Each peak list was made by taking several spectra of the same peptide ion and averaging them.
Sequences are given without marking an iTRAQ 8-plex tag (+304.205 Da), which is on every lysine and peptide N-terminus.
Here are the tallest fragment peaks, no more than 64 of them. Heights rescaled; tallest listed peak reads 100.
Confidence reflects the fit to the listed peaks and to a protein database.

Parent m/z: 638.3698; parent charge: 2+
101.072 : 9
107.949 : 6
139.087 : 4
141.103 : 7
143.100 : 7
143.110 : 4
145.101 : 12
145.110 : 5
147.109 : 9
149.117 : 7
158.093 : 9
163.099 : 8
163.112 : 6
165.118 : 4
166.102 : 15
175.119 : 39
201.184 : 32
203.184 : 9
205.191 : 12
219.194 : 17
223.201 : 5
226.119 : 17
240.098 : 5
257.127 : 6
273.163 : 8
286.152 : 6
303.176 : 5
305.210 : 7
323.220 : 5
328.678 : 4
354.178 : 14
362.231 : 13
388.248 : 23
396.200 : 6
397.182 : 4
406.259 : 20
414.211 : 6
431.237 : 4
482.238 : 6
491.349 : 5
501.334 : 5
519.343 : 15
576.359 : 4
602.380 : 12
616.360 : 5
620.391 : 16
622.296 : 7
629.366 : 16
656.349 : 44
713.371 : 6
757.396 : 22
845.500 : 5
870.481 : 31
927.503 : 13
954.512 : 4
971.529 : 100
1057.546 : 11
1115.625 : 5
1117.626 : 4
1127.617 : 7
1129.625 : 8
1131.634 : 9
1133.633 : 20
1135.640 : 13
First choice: TLTPQQQR (very strong, 99%)
Monoisotopic mass: 1274.7250 Da
Intensity explained: 39%
From protein: Phosphate starvation-inducible protein PsiF (psiF, P0AFM4)
Species: Escherichia coli
Order not shown by the fragments: P4-Q5
Assigned peaks:
ion	m/z
y_1	175.119
y_2	303.176
y_3	431.237
y_5	656.349
y_5++	328.678
y_6	757.396
y_7	870.481
b_1	406.259
b_2	519.343
b_3	620.391
b_5	845.500
y_1-NH3	158.093
y_2-NH3	286.152
y_3-NH3	414.211
b_2-H2O	501.334
b_3-H2O	602.380
a_2	491.349
prec-H2O++	629.366
PQQ internal	354.178
PQQQ internal	482.238
immonium Q	101.072
tag ion	305.210

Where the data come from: Organism of origin: Escherichia coli. Spectra were acquired by HCD fragmentation.